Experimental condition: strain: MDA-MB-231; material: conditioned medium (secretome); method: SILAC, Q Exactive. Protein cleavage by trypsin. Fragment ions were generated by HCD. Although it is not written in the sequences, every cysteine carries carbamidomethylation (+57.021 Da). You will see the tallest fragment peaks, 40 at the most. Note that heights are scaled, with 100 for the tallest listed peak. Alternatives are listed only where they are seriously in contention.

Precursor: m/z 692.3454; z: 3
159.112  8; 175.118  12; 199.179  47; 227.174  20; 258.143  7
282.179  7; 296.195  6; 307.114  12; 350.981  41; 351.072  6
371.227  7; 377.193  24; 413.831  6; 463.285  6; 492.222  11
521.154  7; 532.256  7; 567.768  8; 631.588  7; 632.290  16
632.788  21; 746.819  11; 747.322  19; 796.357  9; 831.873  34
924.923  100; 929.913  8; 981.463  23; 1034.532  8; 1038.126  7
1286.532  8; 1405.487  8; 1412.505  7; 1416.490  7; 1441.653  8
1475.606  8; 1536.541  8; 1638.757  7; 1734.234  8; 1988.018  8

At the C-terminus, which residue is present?
R = arginine.

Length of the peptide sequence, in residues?
Number of residues: 19.

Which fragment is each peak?
- 175.118: y_1
- 377.193: y_3
- 492.222: y_4
- 567.768: y_10(2+)
- 632.290: y_11(2+)
- 746.819: y_13(2+)
- 796.357: y_14(2+)
- 831.873: y_15(2+)
- 924.923: y_17(2+)
- 981.463: y_18(2+)
- 227.174: b_2
- 1475.606: y_13-NH3
- 296.195: b_3-H2O
- 199.179: a_2
- 258.143: int. SVA
- 371.227: int. LSVA
- 632.788: y_11(2+) M+1
- 747.322: y_13(2+) M+1

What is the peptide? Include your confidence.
{"ILSVAVNDEGSRNLDDMAR": "99%"}

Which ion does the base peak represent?
The annotation at m/z 924.923 is y_17(2+), which stands for the last 17 residues (SVAVNDEGSRNLDDMAR), charge 2+.

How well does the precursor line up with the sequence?
The m/z calculates to 692.3444, so the error is +1.5 ppm.